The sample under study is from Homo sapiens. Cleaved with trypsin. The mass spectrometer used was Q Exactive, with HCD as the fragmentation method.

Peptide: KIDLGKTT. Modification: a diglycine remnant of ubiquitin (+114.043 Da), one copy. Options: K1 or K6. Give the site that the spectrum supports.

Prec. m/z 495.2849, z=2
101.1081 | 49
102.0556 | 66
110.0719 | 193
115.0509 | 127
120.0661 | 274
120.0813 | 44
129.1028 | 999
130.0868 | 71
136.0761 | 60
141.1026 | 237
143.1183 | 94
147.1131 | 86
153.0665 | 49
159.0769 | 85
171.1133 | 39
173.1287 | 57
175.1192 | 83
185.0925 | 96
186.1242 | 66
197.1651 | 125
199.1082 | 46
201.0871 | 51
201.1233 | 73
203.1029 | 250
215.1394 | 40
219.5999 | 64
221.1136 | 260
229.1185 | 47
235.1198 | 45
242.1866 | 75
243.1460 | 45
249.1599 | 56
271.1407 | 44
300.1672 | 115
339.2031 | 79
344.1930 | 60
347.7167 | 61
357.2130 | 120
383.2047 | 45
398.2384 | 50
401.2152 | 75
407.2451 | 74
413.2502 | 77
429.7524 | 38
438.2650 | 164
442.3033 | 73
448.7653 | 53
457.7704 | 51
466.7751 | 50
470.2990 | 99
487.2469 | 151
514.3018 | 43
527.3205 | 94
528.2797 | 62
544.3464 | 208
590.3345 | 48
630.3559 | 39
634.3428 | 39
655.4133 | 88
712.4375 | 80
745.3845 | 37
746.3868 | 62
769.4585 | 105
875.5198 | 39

The site is K6: KIDLGK[GG]TT. b3 at 357.2130, b4 at 470.2990 and b5 at 527.3205: consistent with K6, not with K1.

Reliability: 0.99
Peak identities: a1 (101.11), y1-H2O (102.06), y1 (120.07), y2-H2O (203.10), y2 (221.11), b2 (242.19), b3-H2O (339.20), b3 (357.21), internal GK[GG]T-H2O (383.20), internal GK[GG]T (401.22), internal LGK[GG] (413.25), a4 (442.30), b4 (470.30), internal LGK[GG]T (514.30), b5 (527.32), internal DLGK[GG] (528.28), b6 (769.46)